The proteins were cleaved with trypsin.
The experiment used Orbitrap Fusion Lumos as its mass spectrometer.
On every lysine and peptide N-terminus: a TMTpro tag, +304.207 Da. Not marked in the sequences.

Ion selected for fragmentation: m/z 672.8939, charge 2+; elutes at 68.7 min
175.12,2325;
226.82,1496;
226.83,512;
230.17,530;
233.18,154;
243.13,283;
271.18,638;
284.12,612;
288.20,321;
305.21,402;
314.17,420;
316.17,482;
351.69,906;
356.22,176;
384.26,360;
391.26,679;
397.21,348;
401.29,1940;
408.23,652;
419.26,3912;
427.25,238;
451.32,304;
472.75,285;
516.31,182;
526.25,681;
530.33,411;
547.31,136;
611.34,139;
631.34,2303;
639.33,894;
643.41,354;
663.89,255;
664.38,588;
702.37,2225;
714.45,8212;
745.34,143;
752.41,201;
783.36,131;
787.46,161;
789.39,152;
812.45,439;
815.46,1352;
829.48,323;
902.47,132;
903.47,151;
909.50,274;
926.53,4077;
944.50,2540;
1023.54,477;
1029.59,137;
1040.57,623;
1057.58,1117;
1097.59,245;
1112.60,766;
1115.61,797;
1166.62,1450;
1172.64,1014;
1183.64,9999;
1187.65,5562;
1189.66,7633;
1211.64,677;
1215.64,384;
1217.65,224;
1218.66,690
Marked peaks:
175.12: y1
243.13: internal LE
271.18: y2-NH3
284.12: internal PDA
288.20: y2
305.21: tag ion
314.17: internal ALE
356.22: internal LEL
384.26: y3-NH3
391.26: a1
397.21: internal PDAL
401.29: y3
419.26: b1
427.25: internal ALEL
516.31: b2
526.25: internal PDALE
530.33: y4
631.34: b3
639.33: internal PDALEL
643.41: y5
663.89: prec-H2O++
664.38: prec-NH3++
702.37: b4
714.45: y6
787.46: a5
812.45: y7-NH3
815.46: b5
829.48: y7
909.50: y8-NH3
926.53: y8
944.50: b6
1029.59: a7
1057.58: b7
Candidate peptides:
  NPDALELIR [99%]
Modifications: only the fixed ones; Elemental formula: C53[13C]7H102N14[15N]2O18; Share of listed intensity explained: 51%; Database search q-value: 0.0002; Measured neutral mass: 1343.773 Da